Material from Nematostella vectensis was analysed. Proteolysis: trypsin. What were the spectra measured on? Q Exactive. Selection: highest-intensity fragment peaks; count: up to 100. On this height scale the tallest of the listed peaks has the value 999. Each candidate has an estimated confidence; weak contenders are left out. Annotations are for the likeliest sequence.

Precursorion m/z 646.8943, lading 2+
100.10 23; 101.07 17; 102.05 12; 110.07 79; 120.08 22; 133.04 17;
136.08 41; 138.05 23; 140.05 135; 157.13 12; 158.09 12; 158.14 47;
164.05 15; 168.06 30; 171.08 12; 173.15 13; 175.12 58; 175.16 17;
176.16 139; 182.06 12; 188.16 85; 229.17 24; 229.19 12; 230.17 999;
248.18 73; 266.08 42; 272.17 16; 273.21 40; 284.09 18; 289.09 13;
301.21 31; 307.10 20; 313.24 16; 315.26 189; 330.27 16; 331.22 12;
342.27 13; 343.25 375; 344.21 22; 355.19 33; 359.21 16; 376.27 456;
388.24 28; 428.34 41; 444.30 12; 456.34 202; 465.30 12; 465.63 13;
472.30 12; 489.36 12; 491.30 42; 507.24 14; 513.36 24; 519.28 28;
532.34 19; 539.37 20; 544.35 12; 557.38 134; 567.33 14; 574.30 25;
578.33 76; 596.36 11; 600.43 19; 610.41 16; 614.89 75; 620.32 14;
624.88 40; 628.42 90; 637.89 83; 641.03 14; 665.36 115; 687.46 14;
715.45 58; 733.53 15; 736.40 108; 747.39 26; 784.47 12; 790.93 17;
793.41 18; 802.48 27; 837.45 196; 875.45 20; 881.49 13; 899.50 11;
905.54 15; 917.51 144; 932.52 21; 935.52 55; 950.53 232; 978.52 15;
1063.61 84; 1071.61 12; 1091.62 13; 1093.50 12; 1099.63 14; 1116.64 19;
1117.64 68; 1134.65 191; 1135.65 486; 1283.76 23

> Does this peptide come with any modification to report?
Yes, the following: a TMT 6/10/11-plex tag on the N-terminus and a TMT 6/10/11-plex tag on K8.

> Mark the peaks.
376.27 (y1), 491.30 (y2), 578.33 (y3), 665.36 (y4), 736.40 (y5), 837.45 (y6), 950.53 (y7), 343.25 (b1), 456.34 (b2), 557.38 (b3), 628.42 (b4), 715.45 (b5), 802.48 (b6), 917.51 (b7), 932.52 (y7-H2O), 539.37 (b3-H2O), 610.41 (b4-H2O), 784.47 (b6-H2O), 899.50 (b7-H2O), 315.26 (a1), 428.34 (a2), 600.43 (a4), 687.46 (a5), 637.89 (precursor-H2O 2+), 230.17 (tag ion)

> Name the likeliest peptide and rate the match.
[TMT6plex]-LLTASSDK[TMT6plex] (very strong, 99%)

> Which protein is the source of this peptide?
Dynein assembly factor with WD repeat domains 1 (NEMVEDRAFT_v1g237381, A7SN68), residues 360 to 367.

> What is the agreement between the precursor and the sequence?
Since the calculated m/z is 646.8949, the error works out to -1.0 ppm.

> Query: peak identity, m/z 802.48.
m/z 802.48 is assigned as b6, that is, the first 6 residues (LLTASS), charge 1+.

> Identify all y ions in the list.
y1, y2, y3, y4, y5, y6 and y7.